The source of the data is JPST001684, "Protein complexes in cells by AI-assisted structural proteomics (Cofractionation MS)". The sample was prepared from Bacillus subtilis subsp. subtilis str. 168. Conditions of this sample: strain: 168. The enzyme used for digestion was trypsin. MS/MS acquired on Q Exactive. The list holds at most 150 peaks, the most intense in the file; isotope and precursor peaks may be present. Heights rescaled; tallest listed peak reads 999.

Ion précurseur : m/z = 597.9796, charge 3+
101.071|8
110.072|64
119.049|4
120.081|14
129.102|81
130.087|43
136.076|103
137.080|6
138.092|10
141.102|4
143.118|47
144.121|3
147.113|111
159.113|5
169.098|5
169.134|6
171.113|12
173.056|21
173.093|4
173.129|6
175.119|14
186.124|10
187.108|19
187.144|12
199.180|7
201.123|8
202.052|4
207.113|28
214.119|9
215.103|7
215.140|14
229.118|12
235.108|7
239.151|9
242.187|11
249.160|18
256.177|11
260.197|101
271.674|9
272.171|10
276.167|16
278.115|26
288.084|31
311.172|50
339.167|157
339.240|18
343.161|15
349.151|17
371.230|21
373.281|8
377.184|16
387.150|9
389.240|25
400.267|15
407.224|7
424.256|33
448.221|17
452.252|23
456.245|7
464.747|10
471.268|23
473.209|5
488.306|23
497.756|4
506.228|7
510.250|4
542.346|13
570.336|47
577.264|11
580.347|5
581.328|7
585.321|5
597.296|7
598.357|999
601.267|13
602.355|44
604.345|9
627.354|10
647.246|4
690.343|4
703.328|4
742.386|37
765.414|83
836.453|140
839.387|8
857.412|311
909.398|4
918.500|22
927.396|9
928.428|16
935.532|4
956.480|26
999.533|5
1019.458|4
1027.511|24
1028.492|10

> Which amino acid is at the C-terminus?
Lysine, symbol K.

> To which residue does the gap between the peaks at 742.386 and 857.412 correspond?
The residue matching the gap of 115.026 is aspartate (D), residue mass 115.027.

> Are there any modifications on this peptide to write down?
Nope.

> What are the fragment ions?
101.071 [imm Q], 120.081 [b2-NH3++], 129.102 [y1-H2O+], 130.087 [y1-NH3+], 136.076 [imm Y], 137.080 [imm Y 13C], 143.118 [internal VA-CO], 144.121 [internal VA-CO 13C], 147.113 [y1+], 159.113 [internal SV-CO], 169.098 [internal SV-H2O], 171.113 [internal VA], 173.056 [internal GD], 186.124 [internal NV-CO], 187.108 [internal SV], 201.123 [internal VE-CO], 207.113 [internal AY-CO], 214.119 [internal NV], 215.103 [internal DV], 229.118 [internal VE], 235.108 [internal AY], 239.151 [b2-NH3+], 242.187 [y2-H2O+], 256.177 [b2+], 260.197 [y2+], 278.115 [internal YN], 288.084 [internal GDD], 343.161 [internal NVE], 349.151 [internal AYN], 371.230 [y3-H2O+], 377.184 [internal YNV], 387.150 [internal VGDD], 389.240 [y3+], 448.221 [internal VAYN], 456.245 [internal NVEL], 471.268 [b4+], 488.306 [y4+], 506.228 [internal YNVE], 542.346 [a5+], 570.336 [b5+], 585.321 [y5-NH3+], 602.355 [y5+], 627.354 [b6+], 742.386 [b7+], 765.414 [y6+], 836.453 [y7+], 857.412 [b8+], 918.500 [y8-NH3+], 956.480 [b9+], 1027.511 [b10+]

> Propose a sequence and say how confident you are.
  VRQSVGDDVAYNVELK - 99%